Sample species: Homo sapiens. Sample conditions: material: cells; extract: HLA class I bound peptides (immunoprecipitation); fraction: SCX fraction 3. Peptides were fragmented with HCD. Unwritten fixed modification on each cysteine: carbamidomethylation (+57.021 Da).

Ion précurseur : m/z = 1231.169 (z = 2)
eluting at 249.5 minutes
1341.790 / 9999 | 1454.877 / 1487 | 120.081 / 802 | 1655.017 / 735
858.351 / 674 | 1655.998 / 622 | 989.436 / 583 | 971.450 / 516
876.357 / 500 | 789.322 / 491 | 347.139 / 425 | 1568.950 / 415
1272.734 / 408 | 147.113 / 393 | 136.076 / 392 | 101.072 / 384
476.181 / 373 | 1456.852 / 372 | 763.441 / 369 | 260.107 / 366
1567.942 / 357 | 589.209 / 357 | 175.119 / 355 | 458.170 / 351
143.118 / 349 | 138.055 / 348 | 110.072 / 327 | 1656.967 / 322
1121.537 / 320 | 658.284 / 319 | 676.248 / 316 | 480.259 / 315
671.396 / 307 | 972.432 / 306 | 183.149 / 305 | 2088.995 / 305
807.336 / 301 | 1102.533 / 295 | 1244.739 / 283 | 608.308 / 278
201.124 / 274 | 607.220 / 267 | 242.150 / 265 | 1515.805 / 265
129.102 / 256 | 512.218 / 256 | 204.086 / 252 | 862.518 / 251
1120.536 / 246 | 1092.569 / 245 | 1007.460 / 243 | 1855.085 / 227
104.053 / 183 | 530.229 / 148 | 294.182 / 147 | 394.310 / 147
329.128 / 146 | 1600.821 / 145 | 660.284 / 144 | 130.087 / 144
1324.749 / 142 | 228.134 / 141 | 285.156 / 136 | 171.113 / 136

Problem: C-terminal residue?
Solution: Arginine, i.e. R.

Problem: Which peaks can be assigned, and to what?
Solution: 1341.790 is y13, 1454.877 is y14, 120.081 is immonium F, 1655.017 is y16, 989.436 is b9-H2O, 876.357 is b8-H2O, 789.322 is b7-H2O, 347.139 is int. SMQ, 1568.950 is y15 M+1, 101.072 is immonium Q, 476.181 is b4, 763.441 is y7, 260.107 is int. MQ, 1567.942 is y15, 589.209 is b5-H2O, 175.119 is y1, 458.170 is b4-H2O, 143.118 is int. GL-CO, 1121.537 is b10 M+1, 676.248 is b6-H2O, 480.259 is y4, 671.396 is y13(2+), 807.336 is b7, 1102.533 is b10-H2O, 1244.739 is y12, 201.124 is int. SL, 607.220 is b5, 862.518 is y8, 1120.536 is b10, 1007.460 is b9, 1855.085 is y18, 104.053 is immonium M, 329.128 is int. SMQ-H2O, 1324.749 is y13-NH3, 171.113 is int. GL

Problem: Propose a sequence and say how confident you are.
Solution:
- ESMQMSLSLLPPTALVGLITFGR (prob. 0.99)

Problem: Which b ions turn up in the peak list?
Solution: b4, b5, b7, b9 and b10.